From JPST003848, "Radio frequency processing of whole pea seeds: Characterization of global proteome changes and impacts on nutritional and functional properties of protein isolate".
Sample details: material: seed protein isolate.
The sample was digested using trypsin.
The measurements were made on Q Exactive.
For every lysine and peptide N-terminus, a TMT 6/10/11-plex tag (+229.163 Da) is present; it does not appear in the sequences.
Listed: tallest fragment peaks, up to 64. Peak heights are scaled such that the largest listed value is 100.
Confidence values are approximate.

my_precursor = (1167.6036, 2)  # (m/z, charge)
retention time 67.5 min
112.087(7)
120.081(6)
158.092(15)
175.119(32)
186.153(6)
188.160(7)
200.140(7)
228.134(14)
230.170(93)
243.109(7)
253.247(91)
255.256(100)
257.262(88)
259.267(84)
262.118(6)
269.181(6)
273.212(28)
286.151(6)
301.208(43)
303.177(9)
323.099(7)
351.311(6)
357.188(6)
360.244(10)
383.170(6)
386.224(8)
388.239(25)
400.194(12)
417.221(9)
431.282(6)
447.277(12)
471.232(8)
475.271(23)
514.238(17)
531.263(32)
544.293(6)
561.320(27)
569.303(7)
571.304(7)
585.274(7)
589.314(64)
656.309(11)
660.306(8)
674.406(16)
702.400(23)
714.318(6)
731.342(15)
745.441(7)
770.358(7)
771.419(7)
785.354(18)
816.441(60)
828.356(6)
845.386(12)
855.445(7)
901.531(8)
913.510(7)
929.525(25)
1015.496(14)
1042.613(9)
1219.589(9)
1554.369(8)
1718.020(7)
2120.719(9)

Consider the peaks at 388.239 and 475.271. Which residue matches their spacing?
Gap 87.032: serine (S), residue mass 87.032.

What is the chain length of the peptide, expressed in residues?
Residues: 20.

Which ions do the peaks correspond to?
y1 at 175.119, y2 at 303.177, y3 at 417.221, y4 at 531.263, y5 at 660.306, y6 at 731.342, y7 at 845.386, y9 at 1015.496, y11 at 1219.589, b2 at 388.239, b3 at 475.271, y1-NH3 at 158.092, y2-NH3 at 286.151, y3-NH3 at 400.194, y4-NH3 at 514.238, y6-NH3 at 714.318, y7-NH3 at 828.356, b4-H2O at 544.293, b6-H2O at 771.419, a2 at 360.244, a3 at 447.277, internal-GFG at 262.118, imm. R-NH3 at 112.087, imm. F at 120.081, tag ion at 230.170

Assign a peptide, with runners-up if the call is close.
SASSNLNLVGFGINAENNQR
Conf.: 90%
Lower-ranked matches: SASNSLNLVGFGINAENNQR (5%)
The peaks leave doubt about the order of one residue pair.

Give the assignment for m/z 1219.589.
m/z 1219.589 = y11; the last 11 residues (GFGINAENNQR), charge 1+.

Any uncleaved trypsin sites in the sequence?
None were missed.

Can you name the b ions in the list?
b2 and b3.